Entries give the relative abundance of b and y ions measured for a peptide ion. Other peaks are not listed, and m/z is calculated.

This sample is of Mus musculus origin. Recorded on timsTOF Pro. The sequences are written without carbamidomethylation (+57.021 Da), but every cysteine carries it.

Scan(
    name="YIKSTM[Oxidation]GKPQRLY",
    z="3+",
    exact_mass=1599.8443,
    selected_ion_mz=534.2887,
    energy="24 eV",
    peaks=[
    (402.7400, 82, "y6^2"),
    (405.2496, 56, "b3"),
    (431.2507, 43, "y7^2"),
    (451.2664, 7, "y3"),
    (463.2442, 60, "b8^2"),
    (492.2816, 36, "b4"),
    (579.3250, 57, "y4"),
    (593.3293, 7, "b5"),
    (598.8082, 54, "y10^2"),
    (662.8557, 100, "y11^2"),
    (676.3777, 73, "y5"),
    (719.3978, 39, "y12^2"),
    (797.3862, 29, "b7"),
    (861.4941, 16, "y7"),
    (925.4811, 24, "b8")
]
)

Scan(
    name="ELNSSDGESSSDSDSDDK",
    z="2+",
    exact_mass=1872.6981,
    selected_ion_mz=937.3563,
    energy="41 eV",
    peaks=[
    (357.1768, 22, "b3"),
    (377.1667, 20, "y3"),
    (444.2089, 49, "b4"),
    (464.1987, 41, "y4"),
    (531.2409, 19, "b5"),
    (579.2256, 100, "y5"),
    (646.2679, 44, "b6"),
    (666.2577, 42, "y6"),
    (781.2846, 32, "y7"),
    (832.3319, 58, "b8"),
    (868.3167, 51, "y8"),
    (955.3487, 32, "y9"),
    (1042.3807, 68, "y10"),
    (1093.4280, 10, "b11")
]
)

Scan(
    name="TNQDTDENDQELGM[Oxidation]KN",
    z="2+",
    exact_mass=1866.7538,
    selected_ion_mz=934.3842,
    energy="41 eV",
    peaks=[
    (344.1565, 51, "b3"),
    (459.1834, 82, "b4"),
    (465.2126, 100, "y4"),
    (560.2311, 29, "b5"),
    (578.2966, 51, "y5"),
    (675.2580, 64, "b6"),
    (707.3392, 55, "y6"),
    (918.3436, 52, "b8"),
    (950.4247, 72, "y8"),
    (1033.3705, 35, "b9")
]
)

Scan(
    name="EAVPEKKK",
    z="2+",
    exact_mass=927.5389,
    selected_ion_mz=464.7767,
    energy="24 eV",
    peaks=[
    (300.1554, 57, "b3"),
    (403.3027, 30, "y3"),
    (526.2507, 47, "b5"),
    (532.3453, 34, "y4"),
    (629.3981, 100, "y5"),
    (728.4665, 18, "y6"),
    (799.5036, 31, "y7")
]
)

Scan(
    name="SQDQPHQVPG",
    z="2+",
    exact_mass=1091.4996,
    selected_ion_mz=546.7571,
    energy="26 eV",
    peaks=[
    (331.1248, 68, "b3"),
    (459.1834, 26, "b4"),
    (537.2780, 32, "y5"),
    (634.3307, 100, "y6"),
    (762.3893, 81, "y7"),
    (821.3536, 51, "b7"),
    (877.4163, 52, "y8"),
    (920.4221, 69, "b8")
]
)